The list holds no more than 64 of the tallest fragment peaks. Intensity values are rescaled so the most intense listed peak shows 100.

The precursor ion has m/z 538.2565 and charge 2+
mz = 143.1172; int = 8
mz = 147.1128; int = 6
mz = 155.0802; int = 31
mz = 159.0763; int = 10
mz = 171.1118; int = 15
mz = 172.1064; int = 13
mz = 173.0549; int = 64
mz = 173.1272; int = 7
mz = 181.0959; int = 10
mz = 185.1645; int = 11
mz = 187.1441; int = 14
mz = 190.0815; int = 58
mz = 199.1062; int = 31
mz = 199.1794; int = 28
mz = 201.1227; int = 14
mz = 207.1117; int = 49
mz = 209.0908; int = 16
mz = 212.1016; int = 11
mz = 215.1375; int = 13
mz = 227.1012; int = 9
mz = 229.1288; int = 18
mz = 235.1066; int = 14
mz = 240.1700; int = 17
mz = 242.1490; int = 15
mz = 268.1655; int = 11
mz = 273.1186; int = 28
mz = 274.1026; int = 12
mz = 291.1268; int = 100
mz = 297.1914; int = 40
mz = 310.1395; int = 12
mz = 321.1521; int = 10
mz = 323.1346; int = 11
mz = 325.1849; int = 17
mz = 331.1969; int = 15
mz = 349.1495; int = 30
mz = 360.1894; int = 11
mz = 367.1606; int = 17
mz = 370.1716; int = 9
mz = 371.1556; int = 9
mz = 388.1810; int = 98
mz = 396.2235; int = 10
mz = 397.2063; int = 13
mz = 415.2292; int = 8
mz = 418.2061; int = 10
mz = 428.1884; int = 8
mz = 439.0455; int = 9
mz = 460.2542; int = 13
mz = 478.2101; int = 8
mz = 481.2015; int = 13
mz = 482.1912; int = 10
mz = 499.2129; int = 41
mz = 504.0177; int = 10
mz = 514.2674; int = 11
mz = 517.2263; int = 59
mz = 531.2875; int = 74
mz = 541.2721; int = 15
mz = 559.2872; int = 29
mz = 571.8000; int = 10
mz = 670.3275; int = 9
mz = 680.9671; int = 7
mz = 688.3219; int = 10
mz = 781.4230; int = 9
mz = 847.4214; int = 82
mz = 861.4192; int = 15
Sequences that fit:
1) AYGPGIEPTGN 99%
Modifications: none | Chemical formula: C47H70N12O17 | Calculated mass: 1074.4982 Da | Matched intensity: 62% | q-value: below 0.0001 | Protein match: Filamin-A (FLNA, P21333) | Protein positions: 286-296 | Organism: Homo sapiens | Precursor neutral mass: 1074.498 Da | Peptide ends: one end was not made by the enzyme
What each peak is: y3 = 291.1268, y4 = 388.1810, a6 = 531.2875, y2-NH3 = 173.0549, y5 = 517.2263, y2 = 190.0815, a2 = 207.1117, y5-H2O = 499.2129, internal GP = 155.0802, internal PT = 199.1062, b6 = 559.2872, y3-H2O = 273.1186, internal GPGI = 325.1849, internal EP-H2O = 209.0908, internal GI = 171.1118, b6-H2O = 541.2721, b2 = 235.1066, internal PGIE = 397.2063, y3-NH3 = 274.1026, internal GPG = 212.1016, internal PGI = 268.1655, b7 = 688.3219, internal PT-H2O = 181.0959, internal TG = 159.0763, b7-H2O = 670.3275, y4-H2O = 370.1716, internal EP = 227.1012, y4-NH3 = 371.1556, internal GI-CO = 143.1172, b5-H2O = 428.1884

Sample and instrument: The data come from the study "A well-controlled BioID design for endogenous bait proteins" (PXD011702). The sample analysed here came from Homo sapiens. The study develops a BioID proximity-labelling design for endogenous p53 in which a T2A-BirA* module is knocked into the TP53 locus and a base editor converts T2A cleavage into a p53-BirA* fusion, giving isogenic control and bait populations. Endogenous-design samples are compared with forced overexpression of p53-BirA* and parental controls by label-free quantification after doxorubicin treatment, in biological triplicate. The sample: strain: HCT116; material: cells; treatment: doxorubicin and biotin; dose: doxorubicin 1 µM; biotin 50 µM; time: 24 h; medium: McCoy's 5A with dialyzed FBS; extract: streptavidin enrichment of biotinylated proteins. The peptides result from digestion with trypsin. Run on Q Exactive. Fragments with a clear isotope pattern were recalculated as singly charged ions.